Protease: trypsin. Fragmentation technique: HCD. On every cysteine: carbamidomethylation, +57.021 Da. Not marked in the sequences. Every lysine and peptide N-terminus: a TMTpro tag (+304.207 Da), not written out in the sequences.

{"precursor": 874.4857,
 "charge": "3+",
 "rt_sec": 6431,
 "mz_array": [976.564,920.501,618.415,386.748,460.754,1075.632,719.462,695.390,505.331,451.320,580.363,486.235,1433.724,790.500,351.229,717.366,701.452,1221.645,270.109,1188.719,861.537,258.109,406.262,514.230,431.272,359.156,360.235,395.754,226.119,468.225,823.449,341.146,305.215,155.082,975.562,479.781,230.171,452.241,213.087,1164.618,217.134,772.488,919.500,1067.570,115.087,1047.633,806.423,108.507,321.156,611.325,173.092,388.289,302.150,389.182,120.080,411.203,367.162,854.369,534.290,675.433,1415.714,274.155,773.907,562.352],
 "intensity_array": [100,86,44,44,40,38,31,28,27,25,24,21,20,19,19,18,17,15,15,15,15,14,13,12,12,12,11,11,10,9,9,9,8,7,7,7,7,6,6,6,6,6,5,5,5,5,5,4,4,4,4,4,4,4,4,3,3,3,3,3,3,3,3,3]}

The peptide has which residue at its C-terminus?
Lysine (K)

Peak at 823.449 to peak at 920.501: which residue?
The peaks are 97.052 apart, matching proline (P) with residue mass 97.053.

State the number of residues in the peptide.
19 residues long.

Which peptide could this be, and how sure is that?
{"TVLTAADVLPDGPFPQDEK": "confident"}

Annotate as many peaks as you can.
976.564 -> b7 | 920.501 -> y5 | 618.415 -> b3 | 460.754 -> y5++ | 1075.632 -> b8 | 719.462 -> b4 | 695.390 -> y3 | 505.331 -> b2 | 451.320 -> y1 | 580.363 -> y2 | 1433.724 -> y10 | 790.500 -> b5 | 717.366 -> y10++ | 701.452 -> b4-H2O | 1221.645 -> y8 | 270.109 -> internal-PDG | 1188.719 -> b9 | 861.537 -> b6 | 258.109 -> internal-AAD | 406.262 -> b1 | 514.230 -> internal-PDGPF | 359.156 -> internal-TAAD | 226.119 -> internal-PQ | 823.449 -> y4 | 341.146 -> internal-PQD | 305.215 -> tag ion | 155.082 -> internal-GP | 452.241 -> y5-NH3++ | 213.087 -> internal-PD | 1164.618 -> y7 | 772.488 -> b5-H2O | 1067.570 -> y6 | 1047.633 -> a8 | 806.423 -> y4-NH3 | 611.325 -> y8++ | 173.092 -> internal-TA | 302.150 -> internal-GPF | 120.080 -> imm. F | 367.162 -> internal-PDGP | 534.290 -> y6++ | 1415.714 -> y10-H2O | 773.907 -> y11++ | 562.352 -> y2-H2O